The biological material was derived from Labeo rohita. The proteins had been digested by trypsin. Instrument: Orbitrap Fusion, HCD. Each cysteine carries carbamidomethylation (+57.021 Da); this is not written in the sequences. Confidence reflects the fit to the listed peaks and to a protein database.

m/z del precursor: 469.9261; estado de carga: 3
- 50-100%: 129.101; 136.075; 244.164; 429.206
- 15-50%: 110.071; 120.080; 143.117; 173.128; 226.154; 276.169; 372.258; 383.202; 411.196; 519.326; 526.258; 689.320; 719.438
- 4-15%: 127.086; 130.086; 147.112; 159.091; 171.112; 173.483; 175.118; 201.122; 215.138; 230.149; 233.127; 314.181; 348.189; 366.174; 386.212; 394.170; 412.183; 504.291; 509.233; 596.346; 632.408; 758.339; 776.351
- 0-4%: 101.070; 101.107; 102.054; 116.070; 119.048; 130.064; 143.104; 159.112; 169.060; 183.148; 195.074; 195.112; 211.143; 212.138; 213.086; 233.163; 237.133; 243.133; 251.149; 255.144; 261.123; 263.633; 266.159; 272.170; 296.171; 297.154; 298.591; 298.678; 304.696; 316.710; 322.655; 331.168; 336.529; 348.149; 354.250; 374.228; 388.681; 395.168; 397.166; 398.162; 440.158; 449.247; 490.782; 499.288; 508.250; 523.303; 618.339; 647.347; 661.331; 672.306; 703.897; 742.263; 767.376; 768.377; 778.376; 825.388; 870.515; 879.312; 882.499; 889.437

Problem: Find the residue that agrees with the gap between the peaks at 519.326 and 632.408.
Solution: The match is leucine or isoleucine (L/I): gap 113.082, residue mass 113.084.

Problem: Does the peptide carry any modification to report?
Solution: No, nothing to report.

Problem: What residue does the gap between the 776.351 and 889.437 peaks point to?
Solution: Peak-to-peak difference 113.086; matches leucine or isoleucine (L/I), residue mass 113.084.

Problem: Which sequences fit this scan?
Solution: KGQDPYSIFKPK - confident

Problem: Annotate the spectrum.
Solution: 101.070 [immonium Q] | 101.107 [a1] | 120.080 [immonium F] | 129.101 [y1-H2O] | 130.086 [y1-NH3] | 136.075 [immonium Y] | 147.112 [y1] | 173.128 [int. SI-CO] | 201.122 [int. SI] | 213.086 [int. DP] | 226.154 [y2-H2O] | 233.127 [int. PY-CO] | 244.164 [y2] | 261.123 [int. PY] | 263.633 [b5++] | 276.169 [int. FK] | 296.171 [b3-H2O] | 297.154 [b3-NH3] | 314.181 [b3] | 316.710 [y5++] | 348.189 [int. SIF] | 354.250 [y3-H2O] | 372.258 [y3] | 388.681 [b7++] | 398.162 [int. GQDP] | 411.196 [b4-H2O] | 412.183 [b4-NH3] | 429.206 [b4] | 508.250 [b5-H2O] | 509.233 [b5-NH3] | 519.326 [y4] | 526.258 [b5] | 632.408 [y5] | 661.331 [a6] | 689.320 [b6] | 719.438 [y6] | 758.339 [b7-H2O] | 776.351 [b7] | 882.499 [y7] | 889.437 [b8]

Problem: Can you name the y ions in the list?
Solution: y1, y2, y3, y4, y5, y6 and y7.

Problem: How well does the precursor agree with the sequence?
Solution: The deviation from the calculated m/z of 469.9259 is +0.5 ppm.

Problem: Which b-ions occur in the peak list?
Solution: b3, b4, b5, b6, b7 and b8.

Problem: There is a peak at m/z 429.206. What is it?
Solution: Identity of m/z 429.206: b4 - the first 4 residues (KGQD), charge 1+.